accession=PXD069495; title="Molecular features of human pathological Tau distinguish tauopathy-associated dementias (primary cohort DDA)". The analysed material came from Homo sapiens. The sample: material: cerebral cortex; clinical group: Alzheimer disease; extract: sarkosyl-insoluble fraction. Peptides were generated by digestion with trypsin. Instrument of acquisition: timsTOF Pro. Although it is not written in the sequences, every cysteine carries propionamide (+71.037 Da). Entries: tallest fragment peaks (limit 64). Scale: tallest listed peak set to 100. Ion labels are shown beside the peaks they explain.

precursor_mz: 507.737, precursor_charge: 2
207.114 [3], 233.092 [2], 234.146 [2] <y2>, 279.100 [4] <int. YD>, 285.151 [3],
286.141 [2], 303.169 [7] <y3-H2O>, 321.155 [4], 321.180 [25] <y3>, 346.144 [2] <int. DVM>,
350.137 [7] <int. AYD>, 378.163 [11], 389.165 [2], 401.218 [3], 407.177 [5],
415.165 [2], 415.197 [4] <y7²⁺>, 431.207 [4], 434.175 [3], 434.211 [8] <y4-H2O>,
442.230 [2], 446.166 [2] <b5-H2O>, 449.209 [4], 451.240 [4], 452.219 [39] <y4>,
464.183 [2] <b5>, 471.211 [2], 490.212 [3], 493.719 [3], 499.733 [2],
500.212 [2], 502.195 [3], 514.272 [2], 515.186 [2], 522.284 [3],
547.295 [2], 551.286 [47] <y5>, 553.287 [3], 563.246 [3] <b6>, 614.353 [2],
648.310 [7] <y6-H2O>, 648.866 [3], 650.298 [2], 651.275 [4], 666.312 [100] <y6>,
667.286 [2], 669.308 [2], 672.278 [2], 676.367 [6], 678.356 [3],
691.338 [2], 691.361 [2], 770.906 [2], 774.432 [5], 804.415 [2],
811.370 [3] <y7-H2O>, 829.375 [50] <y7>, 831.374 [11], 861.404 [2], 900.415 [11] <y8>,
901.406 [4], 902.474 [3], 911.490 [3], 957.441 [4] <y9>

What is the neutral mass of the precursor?
The calculation (m/z − 1.00728) × 2 returns 1013.459 Da.

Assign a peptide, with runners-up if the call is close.
1. GGAYDVMSSK: high

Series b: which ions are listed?
b5 and b6.